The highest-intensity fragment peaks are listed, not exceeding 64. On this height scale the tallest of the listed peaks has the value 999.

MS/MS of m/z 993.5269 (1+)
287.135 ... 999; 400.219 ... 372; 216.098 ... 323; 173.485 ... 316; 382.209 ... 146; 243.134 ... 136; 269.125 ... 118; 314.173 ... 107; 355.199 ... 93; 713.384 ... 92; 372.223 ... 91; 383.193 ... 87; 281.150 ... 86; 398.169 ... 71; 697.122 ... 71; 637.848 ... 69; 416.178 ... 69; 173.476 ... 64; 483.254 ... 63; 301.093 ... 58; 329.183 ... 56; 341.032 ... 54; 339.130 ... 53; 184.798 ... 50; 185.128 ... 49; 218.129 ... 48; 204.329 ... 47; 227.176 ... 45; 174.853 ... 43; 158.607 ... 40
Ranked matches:
* SQALIEAYV (secure, 98%)
Monoisotopic mass: 992.5179 Da
Backbone bonds with an ion: 4 of 8
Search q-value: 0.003
Neutral mass: 992.520 Da
Order not shown by the fragments: S1-Q2, I5-A7, Y8-V9
Fragment annotation:
* 281.150 = y2 +YV
* 216.098 = b2 +SQ
* 287.135 = b3 +A
* 400.219 = b4 +L
* 713.384 = b7 +IEA
* 382.209 = b4-H2O
* 383.193 = b4-NH3
* 372.223 = a4
* 185.128 = AL internal
* 227.176 = LI internal
* 243.134 = IE internal
* 314.173 = IEA internal

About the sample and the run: The biological material was derived from Homo sapiens. Sample details: run type: fraction series; strain: SK-N-MC expressing HLA-A*02:01; material: cells; health: Ewing sarcoma; treatment: untreated; extract: HLA class I peptides (bb7.2 immunoprecipitation); fraction: 2. No enzymatic digestion preceded the measurement of these peptides. Instrument used: Orbitrap Fusion.